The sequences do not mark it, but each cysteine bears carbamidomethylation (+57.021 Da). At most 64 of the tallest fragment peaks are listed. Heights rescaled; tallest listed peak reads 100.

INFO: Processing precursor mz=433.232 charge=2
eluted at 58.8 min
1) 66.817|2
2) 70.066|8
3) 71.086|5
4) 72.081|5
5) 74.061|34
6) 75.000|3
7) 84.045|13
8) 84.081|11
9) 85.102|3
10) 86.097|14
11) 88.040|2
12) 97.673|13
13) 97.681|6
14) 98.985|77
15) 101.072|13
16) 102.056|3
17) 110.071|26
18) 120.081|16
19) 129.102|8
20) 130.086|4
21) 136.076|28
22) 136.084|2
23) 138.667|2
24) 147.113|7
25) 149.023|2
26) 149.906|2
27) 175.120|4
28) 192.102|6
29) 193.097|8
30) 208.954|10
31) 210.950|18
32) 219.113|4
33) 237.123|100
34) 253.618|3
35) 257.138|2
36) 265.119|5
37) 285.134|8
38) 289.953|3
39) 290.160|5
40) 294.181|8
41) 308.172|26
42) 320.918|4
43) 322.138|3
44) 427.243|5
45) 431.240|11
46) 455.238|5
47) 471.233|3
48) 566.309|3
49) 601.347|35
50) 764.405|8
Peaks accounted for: 147.113 (y1); 294.181 (y2); 431.240 (y3); 601.347 (y5); 764.405 (y6); 265.119 (b2); 322.138 (b3); 129.102 (y1-18); 130.086 (y1-17); 74.061 (a1); 237.123 (a2); 257.138 (int HF-28); 285.134 (int HF); 308.172 (int GLH); 455.238 (int GLHF); 471.233 (int YGLH); 84.081 (imm(K-17)); 86.097 (imm(L/I)); 110.071 (imm(H)); 120.081 (imm(F)); 136.076 (imm(Y))
Peptide matches: {"TYGLHFK": "confident"}
Share of listed intensity explained: 61%
Bond coverage: 6 of 6
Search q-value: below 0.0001
Taxon: Leishmania tarentolae
Stretches of unproven order: none

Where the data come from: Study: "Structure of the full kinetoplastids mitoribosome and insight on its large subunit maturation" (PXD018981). The study's record names Leishmania tarentolae and Trypanosoma cruzi cruzi. Proteolytic enzyme: trypsin. Spectra were recorded on Q Exactive using HCD fragmentation.